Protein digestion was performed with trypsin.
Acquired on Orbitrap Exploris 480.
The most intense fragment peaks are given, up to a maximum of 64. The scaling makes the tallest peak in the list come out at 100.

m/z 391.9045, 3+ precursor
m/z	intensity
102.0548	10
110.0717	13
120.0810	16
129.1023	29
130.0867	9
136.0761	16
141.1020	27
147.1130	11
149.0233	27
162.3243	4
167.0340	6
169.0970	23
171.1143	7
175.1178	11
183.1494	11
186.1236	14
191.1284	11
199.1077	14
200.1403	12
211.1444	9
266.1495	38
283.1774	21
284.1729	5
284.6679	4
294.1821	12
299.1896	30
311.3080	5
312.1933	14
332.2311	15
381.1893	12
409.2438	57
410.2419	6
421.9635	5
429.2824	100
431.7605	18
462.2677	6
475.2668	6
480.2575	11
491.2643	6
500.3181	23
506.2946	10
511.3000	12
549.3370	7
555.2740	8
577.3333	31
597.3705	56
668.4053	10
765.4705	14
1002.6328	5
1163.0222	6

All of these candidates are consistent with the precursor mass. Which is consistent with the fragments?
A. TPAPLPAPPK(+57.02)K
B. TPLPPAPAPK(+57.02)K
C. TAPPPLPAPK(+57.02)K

Answer: B

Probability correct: 90%
Fragment matches: 129.1023: y1-H2O, 130.0867: y1-NH3, 141.1020: int. PA-CO, 147.1130: y1, 169.0970: int. PA, 171.1143: a2, 183.1494: int. PL-CO, 199.1077: b2, 211.1444: int. PL, 266.1495: int. PPA, 283.1774: int. PK(+57.02), 294.1821: b3-H2O, 299.1896: y5++, 312.1933: b3, 332.2311: y2, 409.2438: b4, 429.2824: y3, 431.7605: y8++, 500.3181: y4, 506.2946: b5, 549.3370: a6, 577.3333: b6, 597.3705: y5, 668.4053: y6